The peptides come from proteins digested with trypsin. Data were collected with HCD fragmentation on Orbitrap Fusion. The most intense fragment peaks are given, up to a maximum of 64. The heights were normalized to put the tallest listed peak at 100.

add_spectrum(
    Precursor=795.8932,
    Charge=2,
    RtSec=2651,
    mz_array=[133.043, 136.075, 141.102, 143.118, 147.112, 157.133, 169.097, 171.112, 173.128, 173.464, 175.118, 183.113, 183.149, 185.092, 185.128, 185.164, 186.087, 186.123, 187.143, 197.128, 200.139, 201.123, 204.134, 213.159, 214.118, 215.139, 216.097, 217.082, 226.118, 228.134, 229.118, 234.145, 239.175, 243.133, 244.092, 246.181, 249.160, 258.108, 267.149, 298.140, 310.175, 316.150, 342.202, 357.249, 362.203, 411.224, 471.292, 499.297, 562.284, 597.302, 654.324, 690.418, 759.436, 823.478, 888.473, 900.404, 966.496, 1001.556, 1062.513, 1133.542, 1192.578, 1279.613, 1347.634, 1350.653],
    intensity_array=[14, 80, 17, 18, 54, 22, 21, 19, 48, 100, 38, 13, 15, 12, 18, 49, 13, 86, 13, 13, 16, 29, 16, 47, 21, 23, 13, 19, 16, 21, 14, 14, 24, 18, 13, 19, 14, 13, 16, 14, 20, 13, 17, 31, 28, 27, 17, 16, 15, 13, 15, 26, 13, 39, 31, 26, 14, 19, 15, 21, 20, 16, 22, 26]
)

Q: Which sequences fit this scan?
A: SLDNC[Carbamidomethyl]IELNGIGASK (0.99)

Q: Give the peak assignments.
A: 147.112: y1, 173.128: a2, 888.473: y9, 201.123: b2, 362.203: y4, 1001.556: y10, 234.145: y2, 133.043: immonium C(cam), 298.140: b3-H2O, 183.113: b2-H2O, 759.436: y8, 316.150: b3

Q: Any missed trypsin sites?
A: It has none.

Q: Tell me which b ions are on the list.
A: b2 and b3.